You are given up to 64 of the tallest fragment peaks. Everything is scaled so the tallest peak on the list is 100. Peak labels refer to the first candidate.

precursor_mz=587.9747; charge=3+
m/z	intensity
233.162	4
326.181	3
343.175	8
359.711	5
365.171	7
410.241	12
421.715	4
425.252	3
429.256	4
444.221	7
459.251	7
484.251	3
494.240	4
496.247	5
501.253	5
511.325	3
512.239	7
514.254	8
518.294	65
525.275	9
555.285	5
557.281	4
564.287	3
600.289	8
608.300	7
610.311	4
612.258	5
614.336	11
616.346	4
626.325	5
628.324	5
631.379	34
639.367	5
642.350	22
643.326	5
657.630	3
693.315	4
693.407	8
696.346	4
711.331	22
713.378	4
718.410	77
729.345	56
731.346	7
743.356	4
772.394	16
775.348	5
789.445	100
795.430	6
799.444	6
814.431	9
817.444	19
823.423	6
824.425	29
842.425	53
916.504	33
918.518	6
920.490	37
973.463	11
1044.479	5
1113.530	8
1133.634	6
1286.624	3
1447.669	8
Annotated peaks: 359.711 [y7^2], 365.171 [b7^2], 410.241 [b4-H2O], 421.715 [b8^2], 518.294 [y5], 525.275 [b5-H2O], 600.289 [b6], 610.311 [y12^2], 631.379 [y6], 711.331 [b7-H2O], 718.410 [y7], 729.345 [b7], 743.356 [b15-NH3^2], 789.445 [y8], 814.431 [a8], 824.425 [b8-H2O], 842.425 [b8], 920.490 [y9], 973.463 [b9], 1113.530 [b11-H2O]
Top candidate: EAKVDGELMASLGNSIK - almost certain
PTMs: none
Chemical formula: C74H128N20O27S
Bond coverage: 8 of 16
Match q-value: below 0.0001
Protein match: GldL (gldL, Q5EGM4)
Protein's organism: Flavobacterium johnsoniae
Precursor neutral mass: 1760.902 Da

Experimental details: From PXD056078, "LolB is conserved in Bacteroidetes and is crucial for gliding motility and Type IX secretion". This one is from Flavobacterium johnsoniae. Proteins were cut into peptides with trypsin. Data acquired on timsTOF Pro.